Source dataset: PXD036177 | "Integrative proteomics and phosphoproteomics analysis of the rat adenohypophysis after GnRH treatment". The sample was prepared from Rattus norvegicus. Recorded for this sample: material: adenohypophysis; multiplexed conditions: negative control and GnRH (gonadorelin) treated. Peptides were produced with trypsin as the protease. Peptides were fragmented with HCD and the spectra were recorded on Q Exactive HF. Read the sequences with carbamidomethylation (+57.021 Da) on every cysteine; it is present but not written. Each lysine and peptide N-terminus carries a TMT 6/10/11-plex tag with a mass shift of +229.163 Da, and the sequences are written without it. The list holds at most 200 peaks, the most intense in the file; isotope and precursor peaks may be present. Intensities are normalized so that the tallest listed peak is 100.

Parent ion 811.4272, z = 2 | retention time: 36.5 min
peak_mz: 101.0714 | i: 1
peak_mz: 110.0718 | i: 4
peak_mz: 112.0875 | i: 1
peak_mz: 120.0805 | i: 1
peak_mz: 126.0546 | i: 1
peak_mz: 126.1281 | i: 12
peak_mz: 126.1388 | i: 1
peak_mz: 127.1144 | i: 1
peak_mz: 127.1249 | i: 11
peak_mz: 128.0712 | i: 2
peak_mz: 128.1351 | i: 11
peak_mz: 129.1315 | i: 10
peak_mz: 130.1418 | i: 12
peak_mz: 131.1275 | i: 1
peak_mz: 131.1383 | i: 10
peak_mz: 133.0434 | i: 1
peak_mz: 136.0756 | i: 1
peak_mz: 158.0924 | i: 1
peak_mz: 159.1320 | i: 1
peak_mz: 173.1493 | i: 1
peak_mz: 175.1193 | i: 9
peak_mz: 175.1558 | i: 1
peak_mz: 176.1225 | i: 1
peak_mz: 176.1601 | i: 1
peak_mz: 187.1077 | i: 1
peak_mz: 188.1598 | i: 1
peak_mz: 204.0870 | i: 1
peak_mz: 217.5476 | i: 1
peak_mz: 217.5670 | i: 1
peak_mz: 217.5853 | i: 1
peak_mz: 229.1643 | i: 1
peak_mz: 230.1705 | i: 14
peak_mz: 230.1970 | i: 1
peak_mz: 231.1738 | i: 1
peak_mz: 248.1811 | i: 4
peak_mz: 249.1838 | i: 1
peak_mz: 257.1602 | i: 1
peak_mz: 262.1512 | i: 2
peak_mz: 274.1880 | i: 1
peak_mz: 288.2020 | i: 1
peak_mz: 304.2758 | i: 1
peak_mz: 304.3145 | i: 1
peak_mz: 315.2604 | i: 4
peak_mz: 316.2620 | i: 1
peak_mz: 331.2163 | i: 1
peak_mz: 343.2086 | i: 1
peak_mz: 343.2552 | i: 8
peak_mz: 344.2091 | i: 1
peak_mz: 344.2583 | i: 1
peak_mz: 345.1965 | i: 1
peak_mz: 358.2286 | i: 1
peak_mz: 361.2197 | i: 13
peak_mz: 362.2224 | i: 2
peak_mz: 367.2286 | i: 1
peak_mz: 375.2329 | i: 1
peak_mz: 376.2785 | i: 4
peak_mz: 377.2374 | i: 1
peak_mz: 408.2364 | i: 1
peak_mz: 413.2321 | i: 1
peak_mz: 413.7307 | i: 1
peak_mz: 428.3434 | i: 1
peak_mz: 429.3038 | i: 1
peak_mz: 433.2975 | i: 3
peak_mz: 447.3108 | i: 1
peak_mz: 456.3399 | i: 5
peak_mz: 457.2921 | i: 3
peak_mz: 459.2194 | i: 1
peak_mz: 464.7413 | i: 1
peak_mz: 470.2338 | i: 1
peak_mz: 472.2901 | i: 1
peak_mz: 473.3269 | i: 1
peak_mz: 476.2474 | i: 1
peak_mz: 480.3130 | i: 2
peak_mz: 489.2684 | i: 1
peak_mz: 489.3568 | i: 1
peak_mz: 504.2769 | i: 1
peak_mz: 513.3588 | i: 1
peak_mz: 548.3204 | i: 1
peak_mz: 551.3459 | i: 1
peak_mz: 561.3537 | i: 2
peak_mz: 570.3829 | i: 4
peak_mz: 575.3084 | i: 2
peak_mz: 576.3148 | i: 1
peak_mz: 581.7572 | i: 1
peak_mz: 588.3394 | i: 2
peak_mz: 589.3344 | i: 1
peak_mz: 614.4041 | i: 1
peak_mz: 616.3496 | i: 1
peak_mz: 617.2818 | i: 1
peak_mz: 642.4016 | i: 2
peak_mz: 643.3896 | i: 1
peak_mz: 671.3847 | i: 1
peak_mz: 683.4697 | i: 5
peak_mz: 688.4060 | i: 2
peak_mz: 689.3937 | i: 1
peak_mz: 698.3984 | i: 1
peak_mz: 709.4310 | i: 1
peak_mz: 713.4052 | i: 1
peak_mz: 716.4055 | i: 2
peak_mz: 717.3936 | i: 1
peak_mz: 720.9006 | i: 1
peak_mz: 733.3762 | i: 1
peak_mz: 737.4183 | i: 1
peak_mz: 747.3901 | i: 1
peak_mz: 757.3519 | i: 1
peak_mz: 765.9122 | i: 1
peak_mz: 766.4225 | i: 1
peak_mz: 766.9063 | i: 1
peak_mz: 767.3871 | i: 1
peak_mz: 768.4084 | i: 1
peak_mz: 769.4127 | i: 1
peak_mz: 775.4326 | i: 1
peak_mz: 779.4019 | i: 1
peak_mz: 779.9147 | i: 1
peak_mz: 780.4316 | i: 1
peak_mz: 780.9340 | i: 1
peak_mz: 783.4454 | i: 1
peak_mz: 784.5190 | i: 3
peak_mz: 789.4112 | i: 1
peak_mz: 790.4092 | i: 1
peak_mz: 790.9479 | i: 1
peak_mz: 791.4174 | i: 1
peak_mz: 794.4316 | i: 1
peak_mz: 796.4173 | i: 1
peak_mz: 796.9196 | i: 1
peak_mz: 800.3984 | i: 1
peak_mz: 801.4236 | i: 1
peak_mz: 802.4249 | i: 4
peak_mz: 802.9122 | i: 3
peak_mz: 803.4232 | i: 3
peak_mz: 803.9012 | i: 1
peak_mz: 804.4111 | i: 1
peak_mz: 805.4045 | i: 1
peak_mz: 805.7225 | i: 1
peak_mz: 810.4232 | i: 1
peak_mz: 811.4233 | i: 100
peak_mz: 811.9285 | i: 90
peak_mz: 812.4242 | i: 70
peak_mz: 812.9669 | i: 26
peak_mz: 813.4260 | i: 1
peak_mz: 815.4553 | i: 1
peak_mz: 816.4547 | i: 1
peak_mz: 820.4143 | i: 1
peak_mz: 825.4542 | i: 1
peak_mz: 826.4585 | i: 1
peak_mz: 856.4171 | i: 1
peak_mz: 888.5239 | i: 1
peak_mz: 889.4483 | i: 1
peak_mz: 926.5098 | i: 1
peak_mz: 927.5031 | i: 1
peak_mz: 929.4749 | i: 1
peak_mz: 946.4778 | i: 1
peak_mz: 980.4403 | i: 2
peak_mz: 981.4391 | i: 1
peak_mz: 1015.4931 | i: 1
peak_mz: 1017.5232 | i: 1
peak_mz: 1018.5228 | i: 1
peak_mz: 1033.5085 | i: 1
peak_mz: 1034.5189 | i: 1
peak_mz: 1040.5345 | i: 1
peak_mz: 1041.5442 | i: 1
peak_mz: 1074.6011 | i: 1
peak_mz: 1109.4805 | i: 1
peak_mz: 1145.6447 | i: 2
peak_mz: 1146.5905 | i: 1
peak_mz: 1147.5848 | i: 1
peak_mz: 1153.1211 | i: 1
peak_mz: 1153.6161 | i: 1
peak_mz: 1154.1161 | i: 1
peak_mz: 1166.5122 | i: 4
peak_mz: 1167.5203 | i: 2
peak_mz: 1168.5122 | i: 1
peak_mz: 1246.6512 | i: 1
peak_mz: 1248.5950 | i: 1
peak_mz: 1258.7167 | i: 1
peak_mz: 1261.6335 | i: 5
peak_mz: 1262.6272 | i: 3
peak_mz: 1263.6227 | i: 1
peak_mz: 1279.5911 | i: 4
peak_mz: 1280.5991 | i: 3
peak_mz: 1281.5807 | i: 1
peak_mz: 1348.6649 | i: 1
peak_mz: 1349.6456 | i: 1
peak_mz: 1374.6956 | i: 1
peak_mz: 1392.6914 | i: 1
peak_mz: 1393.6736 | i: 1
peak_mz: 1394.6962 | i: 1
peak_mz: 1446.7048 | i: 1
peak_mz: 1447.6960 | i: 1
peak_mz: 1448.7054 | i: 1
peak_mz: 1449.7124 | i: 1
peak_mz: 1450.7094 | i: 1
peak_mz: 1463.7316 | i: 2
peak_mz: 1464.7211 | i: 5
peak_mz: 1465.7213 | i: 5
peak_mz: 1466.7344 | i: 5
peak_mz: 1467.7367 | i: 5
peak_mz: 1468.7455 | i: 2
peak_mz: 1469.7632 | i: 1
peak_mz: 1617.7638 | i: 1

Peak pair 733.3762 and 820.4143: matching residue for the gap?
Gap 87.0381: serine (S), residue mass 87.0320.

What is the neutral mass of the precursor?
Subtract 1.00728 from the m/z and multiply the result by 2: 1620.840 Da.

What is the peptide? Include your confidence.
LLGECSGSIDSVR (confidence 0.99)

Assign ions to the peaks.
m/z 811.4233: precursor++
m/z 811.9285: precursor++ isotope
m/z 812.4242: precursor++ 2nd isotope
m/z 230.1705: intact tag
m/z 361.2197: y3
m/z 130.1418: reporter ion
m/z 126.1281: reporter ion
m/z 127.1249: reporter ion
m/z 128.1351: reporter ion
m/z 131.1383: reporter ion
m/z 129.1315: reporter ion
m/z 175.1193: y1
m/z 343.2552: b1
m/z 1261.6335: b10
m/z 456.3399: b2
m/z 1279.5911: y12
m/z 1166.5122: y11
m/z 802.4249: b5
m/z 315.2604: a1
m/z 1262.6272: b10 isotope
m/z 803.4232: b5 isotope
m/z 802.9122: precursor-NH3++
m/z 1280.5991: y12 isotope
m/z 362.2224: y3 isotope
m/z 642.4016: b4
m/z 1167.5203: y11 isotope
m/z 980.4403: y9
m/z 1033.5085: b8
m/z 1263.6227: b10 2nd isotope
m/z 1146.5905: b9
m/z 889.4483: b6
m/z 513.3588: b3
m/z 981.4391: y9 isotope
m/z 589.3344: y5
m/z 733.3762: y7
m/z 344.2583: b1 isotope
m/z 1034.5189: b8 isotope
m/z 257.1602: y2-NH3
m/z 820.4143: y8
m/z 231.1738: intact tag isotope
m/z 946.4778: b7
m/z 1348.6649: b11
m/z 158.0924: y1-NH3
m/z 112.0875: immonium R-NH3
m/z 274.1880: y2
m/z 1015.4931: b8-H2O
m/z 476.2474: y4
m/z 1109.4805: y10
m/z 428.3434: a2
m/z 316.2620: a1 isotope
m/z 176.1225: y1 isotope
m/z 343.2086: y3-H2O
m/z 133.0434: immonium C(cam)
m/z 1147.5848: b9 isotope
m/z 459.2194: y4-NH3
m/z 614.4041: a4

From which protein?
Spectrin repeat containing nuclear envelope protein 1 (Syne1, A0ABK0LEP2), residues 8400 to 8412 (not unique: other genes encoding it, 1).

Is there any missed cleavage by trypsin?
None.

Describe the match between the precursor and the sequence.
theoretical_mz=811.4245; error=+3.3 ppm.